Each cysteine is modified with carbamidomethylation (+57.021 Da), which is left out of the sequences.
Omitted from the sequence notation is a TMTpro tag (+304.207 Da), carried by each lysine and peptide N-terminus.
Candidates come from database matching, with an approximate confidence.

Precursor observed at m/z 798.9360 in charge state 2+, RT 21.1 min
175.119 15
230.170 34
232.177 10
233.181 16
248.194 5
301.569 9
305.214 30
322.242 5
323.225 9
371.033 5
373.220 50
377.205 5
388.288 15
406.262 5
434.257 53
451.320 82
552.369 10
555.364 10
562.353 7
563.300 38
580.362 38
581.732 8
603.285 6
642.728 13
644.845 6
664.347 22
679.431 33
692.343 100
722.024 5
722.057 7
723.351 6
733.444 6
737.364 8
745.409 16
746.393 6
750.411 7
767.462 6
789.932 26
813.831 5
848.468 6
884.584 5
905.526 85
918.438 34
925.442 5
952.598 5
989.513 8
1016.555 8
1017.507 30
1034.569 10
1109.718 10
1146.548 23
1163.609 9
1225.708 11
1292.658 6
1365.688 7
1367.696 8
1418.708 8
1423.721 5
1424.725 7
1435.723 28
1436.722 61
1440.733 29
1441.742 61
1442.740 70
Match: EEEPEVEK, 0.99
PTMs: only the fixed ones | Molecular formula: C57[13C]14H115N11[15N]4O25 | Calculated monoisotopic mass: 1595.8540 Da | Share of listed intensity explained: 50% | Bonds covered: 6 of 7 | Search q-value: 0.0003 | Protein match: Neurofilament medium polypeptide (Nefm, P12839) | Taxon: Rattus norvegicus | Order not shown by the fragments: P4-E5
Matched peaks: 305.214 whole tag, 406.262 a1, 434.257 b1, 451.320 y1, 562.353 y2-H2O, 563.300 b2, 580.362 y2, 664.347 a3, 679.431 y3, 692.343 b3, 789.932 parent-H2O++, 905.526 y5, 918.438 b5, 989.513 a6, 1016.555 y6-H2O, 1017.507 b6, 1034.569 y6, 1146.548 b7, 1163.609 y7

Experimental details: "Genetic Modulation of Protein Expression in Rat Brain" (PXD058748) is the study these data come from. Species sampled: Rattus norvegicus. Experimental condition: material: whole brain. The proteins had been digested by trypsin. The peptide ions were fragmented by HCD; the mass spectrometer was Orbitrap Fusion.